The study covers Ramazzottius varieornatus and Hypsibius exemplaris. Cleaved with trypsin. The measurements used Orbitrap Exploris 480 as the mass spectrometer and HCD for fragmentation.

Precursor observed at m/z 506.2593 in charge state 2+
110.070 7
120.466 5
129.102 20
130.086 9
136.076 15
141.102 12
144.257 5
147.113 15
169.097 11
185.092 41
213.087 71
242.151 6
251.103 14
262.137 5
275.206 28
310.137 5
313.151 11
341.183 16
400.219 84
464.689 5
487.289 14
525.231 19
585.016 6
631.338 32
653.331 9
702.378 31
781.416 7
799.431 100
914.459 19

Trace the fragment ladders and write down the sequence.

The precursor sits at m/z 506.2593 with charge 2+, so the neutral mass is 1010.504 Da.

y ions in order from the C-terminus, measured from water plus a proton (19.018):
y1 147.113: +128.095 = K
y2 275.206: +128.093 = K
y4 487.289: +212.083 = a gap consistent with D + P
y6 631.338: +144.049 = a gap consistent with G + S
y7 702.378: +71.040 = A
y8 799.431: +97.053 = P
y9 914.459: +115.028 = D
Subtracting the last y ion from MH+: 97.05 = P

b ions read from the N-terminal end; the starting point is a proton (1.007):
b2 213.087: +212.080 = a gap consistent with D + P
b3 310.137: +97.050 = P
b ion 525.231: +215.094 = a gap consistent with N + T, or Q + S

These singly charged ions give only part of the sequence: PDPA<144.049><212.083>KK.

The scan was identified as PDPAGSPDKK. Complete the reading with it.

144.049 Da is GS, whose residues add up to 144.053.
212.083 Da is PD, whose residues add up to 212.080.
The peptide's calculated mass is 1010.503 Da.

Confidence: high, 99%
Explained peaks:
ion	m/z
y1-H2O	129.102
y1-NH3	130.086
PA-CO internal	141.102
y1	147.113
PA internal	169.097
a2	185.092
b2	213.087
y2	275.206
b3	310.137
PAGS internal	313.151
PDK internal	341.183
y8++	400.219
y4	487.289
b6	525.231
y6	631.338
y7	702.378
y8-H2O	781.416
y8	799.431
y9	914.459